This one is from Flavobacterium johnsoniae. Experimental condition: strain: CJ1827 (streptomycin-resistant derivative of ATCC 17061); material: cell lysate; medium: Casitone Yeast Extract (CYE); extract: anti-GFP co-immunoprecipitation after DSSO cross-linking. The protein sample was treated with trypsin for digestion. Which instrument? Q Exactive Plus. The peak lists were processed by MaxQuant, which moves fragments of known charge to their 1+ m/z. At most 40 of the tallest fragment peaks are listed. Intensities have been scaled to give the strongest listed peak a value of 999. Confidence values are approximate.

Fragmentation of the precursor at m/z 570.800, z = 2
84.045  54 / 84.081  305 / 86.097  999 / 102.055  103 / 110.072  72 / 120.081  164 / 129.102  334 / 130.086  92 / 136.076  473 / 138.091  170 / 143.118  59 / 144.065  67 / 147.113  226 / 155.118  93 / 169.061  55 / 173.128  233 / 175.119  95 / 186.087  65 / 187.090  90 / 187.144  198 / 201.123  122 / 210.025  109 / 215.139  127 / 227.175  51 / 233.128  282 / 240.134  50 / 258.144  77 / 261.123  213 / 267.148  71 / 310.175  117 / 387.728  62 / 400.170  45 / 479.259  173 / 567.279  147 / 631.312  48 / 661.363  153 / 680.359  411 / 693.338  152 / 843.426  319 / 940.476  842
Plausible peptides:
#1 LSPYLDAAYK - 0.99
Modified residues: none
Monoisotopic mass: 1139.5863 Da
Matched intensity: 69%
Bond coverage: 6 of 9
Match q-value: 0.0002
Neutral mass: 1139.585 Da
Interpreted peaks: 84.081: imm K-NH3, 86.097: imm L/I, 129.102: y1-H2O, 130.086: y1-NH3, 136.076: imm Y, 147.113: y1, 173.128: a2, 201.123: b2, 233.128: internal PY-CO, 261.123: internal PY, 310.175: y2, 567.279: y5, 631.312: internal PYLDAA, 680.359: y6, 843.426: y7, 940.476: y8